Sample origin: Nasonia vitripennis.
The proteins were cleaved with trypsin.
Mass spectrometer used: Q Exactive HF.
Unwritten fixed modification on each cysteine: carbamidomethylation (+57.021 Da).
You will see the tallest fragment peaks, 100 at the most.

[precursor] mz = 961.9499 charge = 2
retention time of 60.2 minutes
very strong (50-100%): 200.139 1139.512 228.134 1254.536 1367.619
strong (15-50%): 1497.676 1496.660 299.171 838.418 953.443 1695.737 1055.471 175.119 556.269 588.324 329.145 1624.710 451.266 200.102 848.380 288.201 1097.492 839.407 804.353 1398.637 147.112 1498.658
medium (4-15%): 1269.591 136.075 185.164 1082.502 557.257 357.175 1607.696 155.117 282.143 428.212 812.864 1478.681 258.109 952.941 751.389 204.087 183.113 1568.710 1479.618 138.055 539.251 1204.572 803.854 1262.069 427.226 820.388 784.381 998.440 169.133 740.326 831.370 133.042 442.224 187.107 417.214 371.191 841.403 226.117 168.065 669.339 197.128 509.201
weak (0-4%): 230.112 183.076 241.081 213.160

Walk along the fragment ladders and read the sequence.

The precursor's neutral mass is 1921.885 Da, given m/z 961.9499 and charge 2+.

y ladder from the C-terminus, baseline water + proton = 19.018:
y1 175.119: +156.101 = R
y2 288.201: +113.082 = L/I
y3 451.266: +163.065 = Y
y4 588.324: +137.058 = H
y5 751.389: +163.065 = Y
y6 838.418: +87.029 = S
y7 953.443: +115.025 = D
y ion 1139.512: +186.069 = a gap consistent with W, or A + D, or E + G
y ion 1254.536: +115.024 = D
y ion 1367.619: +113.083 = L/I
y ion 1496.660: +129.041 = E
y ion 1624.710: +128.050 = Q
MH+ minus the last y ion: 298.18 = unidentified residues

b series read N-terminus first; origin at a proton (1.007):
b2 228.134: +227.127 = a gap consistent with A + R, or L/I + N, or Q + V
b3 299.171: +71.037 = A
b4 427.226: +128.055 = Q
b5 556.269: +129.043 = E
b7 784.381: +228.112 = a gap consistent with D + L/I, or E + V, or M + P
b8 841.403: +57.022 = G

The complement of y 953.443 lies 129.05 from b 841.403: E

These steps get as far as <gap 227.127>AQELDGEDSYHYLR, leaving the gaps open. I and L are not distinguished.

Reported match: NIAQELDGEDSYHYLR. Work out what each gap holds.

227.127: NI, 227.127 by calculation
Total: 1921.881 Da calculated, 1921.885 Da from the precursor.

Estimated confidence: 99%
What each peak is: [(175.12, "y1"), (288.20, "y2"), (451.27, "y3"), (588.32, "y4"), (751.39, "y5"), (838.42, "y6"), (953.44, "y7"), (1139.51, "y9"), (1254.54, "y10"), (1367.62, "y11"), (1496.66, "y12"), (1624.71, "y13"), (812.86, "y13^2"), (848.38, "y14^2"), (228.13, "b2"), (299.17, "b3"), (427.23, "b4"), (556.27, "b5"), (784.38, "b7"), (841.40, "b8"), (740.33, "y12-NH3^2"), (1607.70, "y13-NH3"), (803.85, "y13-H2O^2"), (804.35, "y13-NH3^2"), (282.14, "b3-NH3"), (200.14, "a2"), (952.94, "parent-H2O^2"), (200.10, "int. AQ"), (230.11, "int. QE-CO"), (258.11, "int. QE"), (329.15, "int. AQE"), (371.19, "int. QEL"), (136.08, "Imm-Y")]